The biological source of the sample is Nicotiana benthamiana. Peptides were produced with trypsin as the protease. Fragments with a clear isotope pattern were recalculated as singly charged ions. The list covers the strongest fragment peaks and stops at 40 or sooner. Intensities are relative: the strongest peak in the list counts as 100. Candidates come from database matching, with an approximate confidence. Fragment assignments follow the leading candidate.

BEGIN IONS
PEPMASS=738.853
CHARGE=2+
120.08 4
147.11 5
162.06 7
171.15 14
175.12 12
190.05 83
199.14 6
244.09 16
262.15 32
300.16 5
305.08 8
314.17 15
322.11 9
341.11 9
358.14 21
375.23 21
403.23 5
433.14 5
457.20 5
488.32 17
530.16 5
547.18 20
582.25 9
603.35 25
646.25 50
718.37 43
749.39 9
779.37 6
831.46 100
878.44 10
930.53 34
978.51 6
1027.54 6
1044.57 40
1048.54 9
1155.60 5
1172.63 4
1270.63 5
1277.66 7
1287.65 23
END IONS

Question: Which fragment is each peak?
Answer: y1 at 175.12; y2 at 262.15; y3 at 375.23; y4 at 488.32; y5 at 603.35; y6 at 718.37; y7 at 831.46; y8 at 930.53; y9 at 1044.57; y10 at 1172.63; y11 at 1287.65; b1 at 190.05; b2 at 305.08; b3 at 433.14; b4 at 547.18; b5 at 646.25; y9-NH3 at 1027.54; y10-NH3 at 1155.60; y11-NH3 at 1270.63; b4-NH3 at 530.16; b5-CH4SO at 582.25; a1 at 162.06; int. DQ at 244.09; int. DQN at 358.14; int. DQNV at 457.20

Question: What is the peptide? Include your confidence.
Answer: (ac)-M(ox)DQNVLDDIISR (99%)

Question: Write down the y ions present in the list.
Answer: y1, y2, y3, y4, y5, y6, y7, y8, y9, y10 and y11.

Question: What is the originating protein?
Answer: Serine/threonine-protein phosphatase (LOC104245415, A0A1U7YBJ4, Nicotiana sylvestris), residues 1 to 12 (not unique: other genes encoding it, 2).